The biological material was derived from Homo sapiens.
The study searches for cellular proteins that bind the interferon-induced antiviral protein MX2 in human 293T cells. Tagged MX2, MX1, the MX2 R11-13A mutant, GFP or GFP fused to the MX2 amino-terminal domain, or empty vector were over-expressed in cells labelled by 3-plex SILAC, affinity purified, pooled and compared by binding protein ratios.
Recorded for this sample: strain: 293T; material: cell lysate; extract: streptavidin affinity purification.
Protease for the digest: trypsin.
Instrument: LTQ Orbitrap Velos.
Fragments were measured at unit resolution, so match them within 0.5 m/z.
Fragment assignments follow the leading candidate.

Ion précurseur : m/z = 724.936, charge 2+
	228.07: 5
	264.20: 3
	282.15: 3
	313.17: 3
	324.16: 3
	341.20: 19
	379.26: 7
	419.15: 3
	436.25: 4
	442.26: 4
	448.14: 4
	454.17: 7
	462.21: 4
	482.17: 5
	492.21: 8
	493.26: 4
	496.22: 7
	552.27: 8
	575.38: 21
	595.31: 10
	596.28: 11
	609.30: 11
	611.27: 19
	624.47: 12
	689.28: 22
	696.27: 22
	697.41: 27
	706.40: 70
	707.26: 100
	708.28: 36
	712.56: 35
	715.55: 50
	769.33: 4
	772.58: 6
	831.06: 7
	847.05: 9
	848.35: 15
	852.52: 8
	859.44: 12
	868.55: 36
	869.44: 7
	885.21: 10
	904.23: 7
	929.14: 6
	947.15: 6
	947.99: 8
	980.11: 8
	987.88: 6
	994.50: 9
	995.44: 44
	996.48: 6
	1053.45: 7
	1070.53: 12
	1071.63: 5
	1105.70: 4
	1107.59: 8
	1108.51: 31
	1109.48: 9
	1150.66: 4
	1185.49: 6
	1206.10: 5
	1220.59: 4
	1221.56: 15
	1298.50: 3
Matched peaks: 264.20 = y2 +LK[Label:2H(4)], 379.26 = y3 +D, 492.21 = y4 +I, 848.35 = y7 +ENL, 995.44 = y8 +F, 1108.51 = y9 +I, 1221.56 = y10 +L, 611.27 = y10^2+, 228.07 = b2 +NL, 341.20 = b3 +L, 454.17 = b4 +I, 1070.53 = b9, 1185.49 = b10 +D, 1298.50 = b11 +L, 324.16 = b3-17, 436.25 = b4-18, 1053.45 = b9-17, 313.17 = a3, 715.55 = prec-18^2+, 996.48 = y8 M+1, 1071.63 = b9 M+1, 1109.48 = y9 M+1
Likeliest peptide: NLLIFENLIDLK[Label:2H(4)]
Confidence: confident, 99%
Alternative assignments: n/a
PTMs: a SILAC label on K12
Elemental formula: C68H109[2H]4N15O19
Bond coverage: 8 of 11
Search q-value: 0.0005
Taxon: Homo sapiens
Observed mass: 1447.857 Da